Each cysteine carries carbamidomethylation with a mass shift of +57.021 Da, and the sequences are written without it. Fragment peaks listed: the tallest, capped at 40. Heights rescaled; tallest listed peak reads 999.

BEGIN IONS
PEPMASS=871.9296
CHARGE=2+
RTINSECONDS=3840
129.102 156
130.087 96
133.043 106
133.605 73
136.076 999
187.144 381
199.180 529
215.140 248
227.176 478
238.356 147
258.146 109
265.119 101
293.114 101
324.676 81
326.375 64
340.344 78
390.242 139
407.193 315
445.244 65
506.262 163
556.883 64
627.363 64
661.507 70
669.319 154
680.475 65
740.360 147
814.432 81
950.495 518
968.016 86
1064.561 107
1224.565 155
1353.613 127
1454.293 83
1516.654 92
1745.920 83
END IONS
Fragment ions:
Imm-Y	136.076
a2	199.180
y8	950.495
b2	227.176
y3	407.193
y4	506.262
y1-H2O	129.102
y10	1224.565
y5	669.319
y6	740.360
b3	390.242
y11	1353.613
y2-H2O	258.146
Imm-C(cam)	133.043
int(YE)	293.114
y1-NH3	130.087
y12	1516.654
int(PIAY)	445.244
Top hit: LLYECNPIAYVMEK, probability 0.99
Elemental formula: C79H123N17O23S2 | Precursor error: +1.6 ppm | Matched intensity: 70% | Protein match: Fructose-1,6-bisphosphatase 1 (Fbp1, P19112) | Protein's organism: Rattus norvegicus | Neutral mass: 1741.845 Da | Order not shown by the fragments: C5-N6, P7-I8, M12-K14

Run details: Sample origin: Rattus norvegicus. Sample conditions: treatment: vehicle (DMSO); dose: 0 µM (1% DMSO); time: 24 h. Digestion was done with trypsin. The measurements were made on Q Exactive.